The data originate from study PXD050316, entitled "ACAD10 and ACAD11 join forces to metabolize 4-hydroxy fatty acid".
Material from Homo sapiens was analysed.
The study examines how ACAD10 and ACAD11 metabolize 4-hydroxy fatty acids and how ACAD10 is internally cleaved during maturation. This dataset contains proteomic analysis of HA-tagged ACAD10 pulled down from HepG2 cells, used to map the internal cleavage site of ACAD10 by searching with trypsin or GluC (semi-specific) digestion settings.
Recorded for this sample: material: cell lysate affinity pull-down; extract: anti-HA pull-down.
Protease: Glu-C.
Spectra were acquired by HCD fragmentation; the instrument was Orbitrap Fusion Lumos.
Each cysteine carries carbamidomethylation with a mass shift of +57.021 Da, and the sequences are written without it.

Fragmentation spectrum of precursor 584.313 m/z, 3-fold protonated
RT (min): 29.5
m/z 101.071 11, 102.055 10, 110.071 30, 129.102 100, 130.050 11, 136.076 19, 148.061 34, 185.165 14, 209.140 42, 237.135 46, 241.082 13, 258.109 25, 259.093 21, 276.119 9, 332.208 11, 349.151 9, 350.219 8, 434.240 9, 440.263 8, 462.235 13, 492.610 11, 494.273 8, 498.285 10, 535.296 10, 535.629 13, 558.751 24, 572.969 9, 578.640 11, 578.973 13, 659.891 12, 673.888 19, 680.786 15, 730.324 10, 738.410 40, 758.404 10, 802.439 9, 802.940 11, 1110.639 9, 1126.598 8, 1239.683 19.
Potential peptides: {"HVLSGWKARTPLEQE": "probable, 90%"}
Formula: C78H123N23O23
Calculated mass: 1749.9162 Da
Bonds covered: 6 of 14
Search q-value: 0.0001
From protein: U3 small nucleolar RNA-associated protein 14 homolog A (UTP14A, Q9BVJ6)
Position in protein: 173-187
Assigned peaks: 148.06 -> y1, 276.12 -> y2, 237.14 -> b2, 350.22 -> b3, 494.27 -> b5, 673.89 -> b12++, 738.41 -> b13++, 802.44 -> b14++, 130.05 -> y1-H2O, 258.11 -> y2-H2O, 259.09 -> y2-NH3, 332.21 -> b3-H2O, 209.14 -> a2, 578.64 -> prec-NH3+++, 101.07 -> imm. Q, 102.06 -> imm. E, 110.07 -> imm. H, 578.97 -> prec-NH3+++ isotope, 802.94 -> b14++ isotope